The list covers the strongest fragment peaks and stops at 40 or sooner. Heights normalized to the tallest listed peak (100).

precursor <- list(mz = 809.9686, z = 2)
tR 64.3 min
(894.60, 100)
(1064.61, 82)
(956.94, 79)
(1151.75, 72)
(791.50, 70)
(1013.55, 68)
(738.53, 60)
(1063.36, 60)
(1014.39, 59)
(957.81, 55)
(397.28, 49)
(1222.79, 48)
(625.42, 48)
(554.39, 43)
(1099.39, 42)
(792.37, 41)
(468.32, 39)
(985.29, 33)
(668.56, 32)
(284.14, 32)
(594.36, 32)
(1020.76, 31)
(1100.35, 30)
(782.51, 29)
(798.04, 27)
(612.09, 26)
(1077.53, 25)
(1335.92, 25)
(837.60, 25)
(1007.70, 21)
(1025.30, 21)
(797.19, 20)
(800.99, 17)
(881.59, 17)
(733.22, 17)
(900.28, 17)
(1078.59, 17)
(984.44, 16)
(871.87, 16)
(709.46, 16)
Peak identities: 554.39 (y4) | 625.42 (y5 +A) | 738.53 (y6 +L) | 837.60 (y7 +V) | 894.60 (y8 +G) | 1007.70 (y9 +L) | 1064.61 (y10 +G) | 1151.75 (y11 +S) | 1222.79 (y12 +A) | 612.09 (y12²⁺) | 1335.92 (y13 +L) | 668.56 (y13²⁺) | 284.14 (b3 +(ac)-AGI) | 397.28 (b4 +L) | 468.32 (b5 +A) | 782.51 (b9) | 881.59 (b10 +V) | 594.36 (b7-H2O) | 800.99 (precursor-H2O²⁺)
Putative peptide: (ac)-AGILASGLGVLAHLER [0.99]
Mods: acetylation on the N-terminus; Elemental formula: C72H123N21O21; Matched intensity: 51%; Bonds covered: 10 of 15; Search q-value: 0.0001; Source protein: Isoform 2 of Centromere protein O (CENPO, Q9BU64-2); Location: 2-17; Taxon: Homo sapiens; Neutral mass: 1617.923 Da

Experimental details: Organism: Homo sapiens. Sample details: strain: HEK293T; material: cells; treatment: bait: MALAT1-targeting guide RNA; method: CARPID proximity labelling, LC-MS/MS. Proteins were digested with trypsin. Fragments were measured at unit resolution, so match them within 0.5 m/z.